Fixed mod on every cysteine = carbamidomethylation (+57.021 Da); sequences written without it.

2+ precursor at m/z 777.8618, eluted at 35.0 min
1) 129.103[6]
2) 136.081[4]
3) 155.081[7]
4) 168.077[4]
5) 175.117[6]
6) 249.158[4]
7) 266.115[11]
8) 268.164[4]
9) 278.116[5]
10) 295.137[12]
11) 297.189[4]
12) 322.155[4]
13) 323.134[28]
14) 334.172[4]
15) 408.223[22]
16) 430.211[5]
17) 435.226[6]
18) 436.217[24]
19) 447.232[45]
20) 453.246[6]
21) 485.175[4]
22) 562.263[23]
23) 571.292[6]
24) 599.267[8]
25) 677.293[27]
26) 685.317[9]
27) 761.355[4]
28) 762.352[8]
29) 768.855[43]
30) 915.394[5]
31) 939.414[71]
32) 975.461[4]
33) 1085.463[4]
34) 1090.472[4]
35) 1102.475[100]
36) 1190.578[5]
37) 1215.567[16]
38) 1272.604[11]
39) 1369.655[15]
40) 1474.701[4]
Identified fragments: int GP (155.081); b2-H2O (168.077); y1 (175.117); b3-NH3 (266.115); int PGL (268.164); b4-H2O (322.155); b4-NH3 (323.134); y4-NH3 (430.211); b5-NH3 (436.217); y4 (447.232); b5 (453.246); y5 (562.263); y6 (677.293); y12(2+) (685.317); b7-H2O (761.355); b7-NH3 (762.352); p-H2O(2+) (768.855); y8 (939.414); b9-H2O (975.461); y9-NH3 (1085.463); b10-H2O (1090.472); y9 (1102.475); y10 (1215.567); y11 (1272.604); y12 (1369.655)
Call: QGPGLYYVDDNGTR (near certain, 99%)
Calculated mass: 1553.7110 Da
Explained intensity: 83%
Measured neutral mass: 1553.709 Da
Residues the ladder does not order: Q1-G2, Y7-V8, N11-T13

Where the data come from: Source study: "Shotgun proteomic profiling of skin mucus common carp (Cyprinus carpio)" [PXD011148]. Organism: Cyprinus carpio. Proteins were digested with trypsin. Spectra were acquired on TripleTOF 5600.